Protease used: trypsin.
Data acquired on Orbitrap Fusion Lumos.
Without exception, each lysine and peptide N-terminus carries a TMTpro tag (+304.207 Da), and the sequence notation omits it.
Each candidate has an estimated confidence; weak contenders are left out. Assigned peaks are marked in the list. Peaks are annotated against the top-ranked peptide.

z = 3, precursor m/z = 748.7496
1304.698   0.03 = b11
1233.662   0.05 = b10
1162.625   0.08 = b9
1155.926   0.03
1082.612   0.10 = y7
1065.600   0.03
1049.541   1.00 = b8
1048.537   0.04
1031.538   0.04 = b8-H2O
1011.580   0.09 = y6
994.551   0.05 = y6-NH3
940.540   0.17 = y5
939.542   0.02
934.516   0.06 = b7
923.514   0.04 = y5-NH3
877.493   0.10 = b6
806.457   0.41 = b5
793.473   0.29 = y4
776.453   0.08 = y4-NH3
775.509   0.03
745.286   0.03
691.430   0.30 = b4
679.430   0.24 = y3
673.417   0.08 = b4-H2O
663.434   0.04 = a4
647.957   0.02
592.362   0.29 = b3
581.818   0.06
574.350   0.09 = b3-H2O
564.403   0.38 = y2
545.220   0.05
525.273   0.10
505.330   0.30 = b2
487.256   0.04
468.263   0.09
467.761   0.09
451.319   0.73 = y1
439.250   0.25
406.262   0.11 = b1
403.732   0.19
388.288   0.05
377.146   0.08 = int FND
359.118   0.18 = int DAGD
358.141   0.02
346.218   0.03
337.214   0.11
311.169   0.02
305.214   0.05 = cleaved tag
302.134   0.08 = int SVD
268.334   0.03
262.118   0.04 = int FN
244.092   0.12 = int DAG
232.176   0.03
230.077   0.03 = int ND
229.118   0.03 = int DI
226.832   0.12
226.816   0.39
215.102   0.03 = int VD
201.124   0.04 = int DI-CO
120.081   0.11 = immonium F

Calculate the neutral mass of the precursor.
2243.227 Da, which is the difference m/z − 1.00728 multiplied by 3.

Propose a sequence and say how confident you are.
TVSVDAGDIAAFNDLK
Confidence in the match: almost certain, 99%

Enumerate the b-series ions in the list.
b1, b2, b3, b4, b5, b6, b7, b8, b9, b10 and b11.

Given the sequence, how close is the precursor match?
Against the calculated m/z of 748.7504, the error is -1.1 ppm.

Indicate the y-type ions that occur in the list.
y1, y2, y3, y4, y5, y6 and y7.

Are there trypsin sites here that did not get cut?
Count: 0.